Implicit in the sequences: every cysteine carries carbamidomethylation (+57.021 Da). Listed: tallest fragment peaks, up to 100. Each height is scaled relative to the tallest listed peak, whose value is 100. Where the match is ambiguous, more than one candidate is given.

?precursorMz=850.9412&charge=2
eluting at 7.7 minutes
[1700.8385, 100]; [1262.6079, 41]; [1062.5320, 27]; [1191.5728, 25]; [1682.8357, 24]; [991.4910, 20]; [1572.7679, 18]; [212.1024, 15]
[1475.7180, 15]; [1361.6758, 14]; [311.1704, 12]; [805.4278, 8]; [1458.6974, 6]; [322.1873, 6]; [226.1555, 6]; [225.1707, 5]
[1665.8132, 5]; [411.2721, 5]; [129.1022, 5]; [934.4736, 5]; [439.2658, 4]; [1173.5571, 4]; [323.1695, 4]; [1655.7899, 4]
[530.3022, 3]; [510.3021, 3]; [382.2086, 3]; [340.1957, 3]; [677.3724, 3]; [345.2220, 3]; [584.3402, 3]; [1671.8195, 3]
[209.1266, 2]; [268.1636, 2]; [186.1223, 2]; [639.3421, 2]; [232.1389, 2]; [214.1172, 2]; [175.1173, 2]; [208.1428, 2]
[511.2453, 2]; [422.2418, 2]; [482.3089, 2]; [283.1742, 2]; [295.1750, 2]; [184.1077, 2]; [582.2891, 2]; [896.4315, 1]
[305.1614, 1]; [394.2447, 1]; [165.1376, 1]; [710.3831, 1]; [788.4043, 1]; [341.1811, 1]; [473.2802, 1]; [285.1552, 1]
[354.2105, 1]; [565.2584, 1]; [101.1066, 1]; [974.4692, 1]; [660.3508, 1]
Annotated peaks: {"y12": 1262.6079, "y10": 1062.5320, "y11": 1191.5728, "y9": 991.4910, "y15": 1572.7679, "int PN": 212.1024, "y14": 1475.7180, "y13": 1361.6758, "int PNV": 311.1704, "y7": 805.4278, "y14-NH3": 1458.6974, "b3-H2O": 322.1873, "b2": 226.1555, "a4": 411.2721, "y8": 934.4736, "b4": 439.2658, "y11-H2O": 1173.5571, "b3-NH3": 323.1695, "y5": 530.3022, "b5": 510.3021, "int PNVA": 382.2086, "b3": 340.1957, "y6": 677.3724, "y3": 345.2220, "b2-NH3": 209.1266, "int NV-CO": 186.1223, "b6": 639.3421, "y2": 232.1389, "int NV": 214.1172, "y1": 175.1173, "b2-H2O": 208.1428, "int PNVAE": 511.2453, "b4-NH3": 422.2418, "a5": 482.3089, "int PN-CO": 184.1077, "int PNVAEA": 582.2891, "b9": 896.4315, "b7": 710.3831, "y7-NH3": 788.4043, "y4": 473.2802, "int NVA": 285.1552, "a1": 101.1066, "y9-NH3": 974.4692, "y6-NH3": 660.3508}
Proposed sequence: KPNVAEAGEQFGQLGR
Confidence: firm, 99%
Lower-ranked matches: none found
Mods: none
Monoisotopic mass: 1699.8642 Da
Precursor error: +2.2 ppm
Share of listed intensity explained: 64%
Observed mass: 1699.868 Da
Residues the ladder does not order: none

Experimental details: The peptides result from digestion with trypsin. Instrument | Orbitrap Fusion Lumos.